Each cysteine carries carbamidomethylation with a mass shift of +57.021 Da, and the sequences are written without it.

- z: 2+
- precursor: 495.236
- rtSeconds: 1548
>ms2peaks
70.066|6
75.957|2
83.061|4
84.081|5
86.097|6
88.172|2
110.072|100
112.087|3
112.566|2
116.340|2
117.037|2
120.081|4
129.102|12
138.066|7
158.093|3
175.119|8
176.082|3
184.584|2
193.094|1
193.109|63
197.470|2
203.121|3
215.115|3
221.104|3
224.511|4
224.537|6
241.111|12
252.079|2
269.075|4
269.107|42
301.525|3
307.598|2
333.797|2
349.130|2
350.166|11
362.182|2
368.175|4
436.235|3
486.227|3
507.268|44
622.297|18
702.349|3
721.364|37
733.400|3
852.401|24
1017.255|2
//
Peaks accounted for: 175.119 is y1, 436.235 is y4, 507.268 is y5, 622.297 is y6, 721.364 is y7, 852.401 is y8, 269.107 is b2, 368.175 is b3, 158.093 is y1-NH3, 215.115 is y2-NH3, 362.182 is y3-NH3, 350.166 is b3-H2O, 241.111 is a2, 486.227 is prec-H2O^2, 110.072 is H immonium, 112.087 is R-NH3 immonium, 120.081 is F immonium
Best hit: HMVDAGFGR, confident
Mods: none | Theoretical neutral mass: 988.4549 Da | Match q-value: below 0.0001 | Organism: Streptomyces peucetius | Precursor neutral mass: 988.457 Da

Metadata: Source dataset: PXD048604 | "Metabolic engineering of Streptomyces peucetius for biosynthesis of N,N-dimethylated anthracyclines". The sample was prepared from Streptomyces peucetius subsp. caesius. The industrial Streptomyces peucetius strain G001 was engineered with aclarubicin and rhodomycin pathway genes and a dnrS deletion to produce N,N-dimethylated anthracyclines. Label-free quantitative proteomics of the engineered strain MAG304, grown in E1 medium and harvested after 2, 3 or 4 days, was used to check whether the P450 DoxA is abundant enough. The peptides result from digestion with trypsin. Instrument and fragmentation method: Q Exactive HF, HCD.